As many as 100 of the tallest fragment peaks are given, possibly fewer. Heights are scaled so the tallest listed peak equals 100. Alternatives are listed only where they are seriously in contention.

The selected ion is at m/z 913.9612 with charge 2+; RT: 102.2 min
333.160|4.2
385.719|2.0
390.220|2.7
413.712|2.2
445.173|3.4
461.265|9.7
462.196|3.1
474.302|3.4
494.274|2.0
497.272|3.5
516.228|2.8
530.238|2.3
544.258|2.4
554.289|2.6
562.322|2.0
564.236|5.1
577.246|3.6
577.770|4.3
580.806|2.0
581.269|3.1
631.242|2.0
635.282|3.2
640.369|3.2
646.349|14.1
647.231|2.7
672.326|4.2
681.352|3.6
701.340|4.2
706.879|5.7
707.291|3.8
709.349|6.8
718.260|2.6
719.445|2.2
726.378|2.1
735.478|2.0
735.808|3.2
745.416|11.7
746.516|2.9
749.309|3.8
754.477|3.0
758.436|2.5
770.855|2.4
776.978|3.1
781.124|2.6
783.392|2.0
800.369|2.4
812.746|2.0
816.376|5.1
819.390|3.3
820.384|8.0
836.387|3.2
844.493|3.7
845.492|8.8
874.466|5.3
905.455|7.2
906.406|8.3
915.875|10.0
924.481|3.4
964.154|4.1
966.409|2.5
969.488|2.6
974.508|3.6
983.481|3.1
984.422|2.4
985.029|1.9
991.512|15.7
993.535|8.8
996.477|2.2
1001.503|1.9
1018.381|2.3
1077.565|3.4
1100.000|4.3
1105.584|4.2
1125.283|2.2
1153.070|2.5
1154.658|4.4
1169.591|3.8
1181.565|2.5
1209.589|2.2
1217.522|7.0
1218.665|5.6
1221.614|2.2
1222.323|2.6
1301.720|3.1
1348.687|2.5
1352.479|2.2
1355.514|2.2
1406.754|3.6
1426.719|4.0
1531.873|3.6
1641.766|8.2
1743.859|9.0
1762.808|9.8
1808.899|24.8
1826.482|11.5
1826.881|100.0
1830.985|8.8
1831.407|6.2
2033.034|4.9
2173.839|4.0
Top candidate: QGFEFNIM[Oxidation]VVGQSGLGK
Probability: 0.99
Chemical formula: C81H127N21O25S | Calculated mass: 1825.9033 Da | Precursor error: +2.5 ppm | Explained intensity: 18% | Bond coverage: 8 of 16 | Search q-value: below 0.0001 | Source protein: Septin-9 (SEPTIN9, Q9UHD8) | Position in protein: 295-311 | Taxon: Homo sapiens | Neutral mass: 1825.908 Da | Order not shown by the fragments: Q1-F3, N6-I7, G11-Q12, S13-K17
Peak labels:
y10+: 991.51
y7+: 646.35
y8+: 745.42
y5+: 461.27
p-NH3++: 905.46
y12+: 1218.67
b3+: 333.16
y9+: 844.49
y10-NH3+: 974.51
b4-NH3+: 445.17
b7+: 836.39
b4+: 462.20
y13-CH4SO+: 1301.72
y13-NH3+: 1348.69
b10+: 1181.57
b8-NH3+: 966.41

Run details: Species of origin: Homo sapiens. The study examines protein persulfidation and total proteome changes in esophageal epithelium across healthy squamous, reflux-exposed (GERD) and metaplastic (Barrett's esophagus) tissue from patients. Experimental models altering hydrogen sulfide levels are also used. Conditions of this sample: material: esophageal biopsy. Proteins were digested with trypsin. For these measurements the instrument was timsTOF Pro 2.